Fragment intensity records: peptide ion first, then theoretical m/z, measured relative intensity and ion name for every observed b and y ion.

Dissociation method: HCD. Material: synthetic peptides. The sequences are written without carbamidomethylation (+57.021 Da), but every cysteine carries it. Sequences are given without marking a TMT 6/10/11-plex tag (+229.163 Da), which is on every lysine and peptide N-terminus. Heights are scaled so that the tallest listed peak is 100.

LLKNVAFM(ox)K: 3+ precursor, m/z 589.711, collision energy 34
(335.693;4.0) [y3++]
(343.254;24.0) [b1]
(376.276;20.0) [y1]
(407.302;21.0) [b3++]
(456.338;11.0) [b2]
(464.323;50.0) [b4++]
(513.857;99.0) [b5++]
(523.311;10.0) [y2]
(549.376;100.0) [b6++]
(622.910;32.0) [b7++]
(656.397;7.0) [y7++]
(670.380;14.0) [y3]
(696.428;4.0) [b8++]
(712.939;13.0) [y8++]
(741.417;21.0) [y4]
(1026.708;4.0) [b5]

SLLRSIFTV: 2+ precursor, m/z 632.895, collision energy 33
(118.086;6.0) [y1]
(219.134;60.0) [y2]
(317.202;21.0) [b1]
(350.239;27.0) [b4++]
(366.202;13.0) [y3]
(393.755;27.0) [b5++]
(430.286;16.0) [b2]
(450.297;25.0) [b6++]
(523.832;59.0) [b7++]
(543.370;11.0) [b3]
(574.355;100.0) [b8++]
(699.471;2.0) [b4]
(722.420;4.0) [y6]
(835.504;8.0) [y7]
(899.588;5.0) [b6]
(948.588;12.0) [y8]
(1046.656;11.0) [b7]

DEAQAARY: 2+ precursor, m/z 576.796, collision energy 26
(182.081;13.0) [y1]
(338.182;5.0) [y2]
(345.197;34.0) [b1]
(409.219;3.0) [y3]
(474.240;40.0) [b2]
(480.257;7.0) [y4]
(486.259;100.0) [b7++]
(673.335;51.0) [b4]
(679.352;46.0) [y6]
(744.373;46.0) [b5]
(808.395;44.0) [y7]
(815.410;32.0) [b6]

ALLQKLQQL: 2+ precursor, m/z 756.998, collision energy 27
(260.160;6.0) [y2]
(301.207;19.0) [b1]
(388.219;4.0) [y3]
(414.291;20.0) [b2]
(501.303;2.0) [y4]
(506.850;18.0) [b5++]
(527.375;16.0) [b3]
(563.392;23.0) [b6++]
(606.898;1.0) [y8++]
(627.421;78.0) [b7++]
(655.434;11.0) [b4]
(691.450;100.0) [b8++]
(858.561;8.0) [y5]
(986.620;10.0) [y6]
(1012.692;2.0) [b5]
(1099.704;7.0) [y7]
(1125.776;4.0) [b6]
(1212.788;7.0) [y8]
(1253.835;2.0) [b7]

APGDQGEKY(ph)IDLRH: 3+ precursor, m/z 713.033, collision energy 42
(156.077;34.0) [y1]
(301.207;86.0) [b1]
(312.178;6.0) [y2]
(398.260;3.0) [b2]
(425.262;100.0) [y3]
(455.282;9.0) [b3]
(540.289;4.0) [y4]
(570.308;50.0) [b4]
(621.348;12.0) [b8++]
(698.367;11.0) [b5]
(742.863;7.0) [b9++]
(755.389;6.0) [b6]
(799.405;3.0) [b10++]
(841.909;4.0) [y11++]
(856.918;28.0) [b11++]
(884.431;8.0) [b7]
(913.461;6.0) [b12++]
(918.946;5.0) [y13++]
(991.511;3.0) [b13++]

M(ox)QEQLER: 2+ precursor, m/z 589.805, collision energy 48
(175.119;100.0) [y1]
(304.162;9.0) [y2]
(377.206;8.0) [b1]
(417.246;7.0) [y3]
(505.264;5.0) [b2]
(545.304;20.0) [y4]
(634.307;5.0) [b3]
(674.347;7.0) [y5]
(762.365;4.0) [b4]
(802.405;15.0) [y6]

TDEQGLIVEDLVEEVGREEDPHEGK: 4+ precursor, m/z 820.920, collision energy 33
(350.203;43.0) [y4++]
(376.276;3.0) [y1]
(398.729;90.0) [y5++]
(433.297;27.0) [y2]
(446.245;8.0) [b2]
(562.340;41.0) [y3]
(575.287;2.0) [b3]
(699.399;4.0) [y4]
(703.346;3.0) [b4]
(760.367;26.0) [b5]
(796.451;23.0) [y5]
(805.902;9.0) [y12++]
(870.424;27.0) [y13++]
(873.452;34.0) [b6]
(919.958;16.0) [y14++]
(976.500;9.0) [y15++]
(986.536;24.0) [b7]
(1034.013;7.0) [y16++]
(1098.535;14.0) [y17++]
(1148.069;10.0) [y18++]
(1185.597;3.0) [b19++]
(1243.111;100.0) [b20++]
(1329.674;12.0) [b10]

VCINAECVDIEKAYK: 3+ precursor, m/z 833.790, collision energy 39
(329.239;63.0) [b1]
(376.276;53.0) [y1]
(484.321;42.0) [y4++]
(489.269;68.0) [b2]
(539.339;41.0) [y2]
(548.842;15.0) [y5++]
(602.353;29.0) [b3]
(605.384;100.0) [y6++]
(610.376;48.0) [y3]
(662.897;10.0) [y7++]
(712.432;7.0) [y8++]
(716.396;46.0) [b4]
(787.433;27.0) [b5]
(792.447;14.0) [y9++]
(856.968;7.0) [y10++]
(892.487;9.0) [y11++]
(916.476;34.0) [b6]
(945.497;14.0) [b12++]
(949.508;15.0) [y12++]
(981.015;7.0) [b13++]
(1006.050;6.0) [y13++]
(1076.507;16.0) [b7]
(1086.066;13.0) [y14++]
(1096.677;13.0) [y5]
(1175.575;5.0) [b8]
(1209.761;4.0) [y6]
(1290.602;26.0) [b9]
(1324.788;8.0) [y7]
(1403.686;4.0) [b10]
(1532.729;4.0) [b11]

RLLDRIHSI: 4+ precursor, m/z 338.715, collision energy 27
(110.071;17.0) [Imm-H]
(132.102;13.0) [y1]
(193.639;4.0) [b1++]
(219.134;12.0) [y2]
(250.181;1.0) [b2++]
(295.194;14.0) [b5+++]
(332.889;5.0) [b6+++]
(364.237;18.0) [b4++]
(378.575;100.0) [b7+++]
(407.586;42.0) [b8+++]
(442.287;9.0) [b5++]
(498.829;10.0) [b6++]
(567.359;2.0) [b7++]
(727.466;1.0) [b4]

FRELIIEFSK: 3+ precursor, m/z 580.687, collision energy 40
(232.158;4.0) [y2++]
(267.173;14.0) [b2++]
(305.692;3.0) [y3++]
(331.695;37.0) [b3++]
(376.276;45.0) [y1]
(377.239;3.0) [b1]
(388.237;45.0) [b4++]
(444.779;57.0) [b5++]
(463.308;100.0) [y2]
(501.321;37.0) [b6++]
(533.340;3.0) [b2]
(565.842;90.0) [b7++]
(610.376;87.0) [y3]
(639.376;16.0) [b8++]
(662.382;4.0) [b3]
(682.411;2.0) [y9++]
(682.892;8.0) [b9++]
(739.419;65.0) [y4]
(775.466;12.0) [b4]
(852.503;25.0) [y5]
(888.550;21.0) [b5]
(965.587;5.0) [y6]
(1001.635;6.0) [b6]
(1078.671;2.0) [y7]
(1130.677;12.0) [b7]
(1207.714;2.0) [y8]
(1277.745;2.0) [b8]

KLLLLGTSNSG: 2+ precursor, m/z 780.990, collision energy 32
(163.071;10.1) [y2]
(277.114;10.1) [y3]
(364.146;6.3) [y4]
(465.194;3.8) [y5]
(520.386;100.0) [b5++]
(522.215;7.6) [y6]
(548.897;82.3) [b6++]
(587.428;27.8) [b1]
(599.420;78.5) [b7++]
(635.299;7.6) [y7]
(642.936;55.7) [b8++]
(699.958;70.9) [b9++]
(743.474;39.2) [b10++]
(813.596;39.2) [b3]
(926.680;43.0) [b4]
(1039.764;26.6) [b5]
(1096.786;16.5) [b6]
(1197.833;10.1) [b7]
(1284.865;3.8) [b8]

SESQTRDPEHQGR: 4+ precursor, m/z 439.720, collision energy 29
(175.119;6.0) [y1]
(232.140;21.0) [y2]
(249.133;30.0) [y4++]
(313.654;3.0) [y5++]
(360.199;45.0) [y3]
(362.180;42.0) [y6++]
(459.746;6.0) [b6++]
(466.227;4.0) [b10+++]
(497.258;24.0) [y4]
(508.913;3.0) [b11+++]
(517.259;100.0) [b7++]
(565.786;8.0) [b8++]
(612.297;2.0) [y10++]
(626.300;8.0) [y5]
(630.307;58.0) [b9++]
(698.836;10.0) [b10++]
(723.353;4.0) [y6]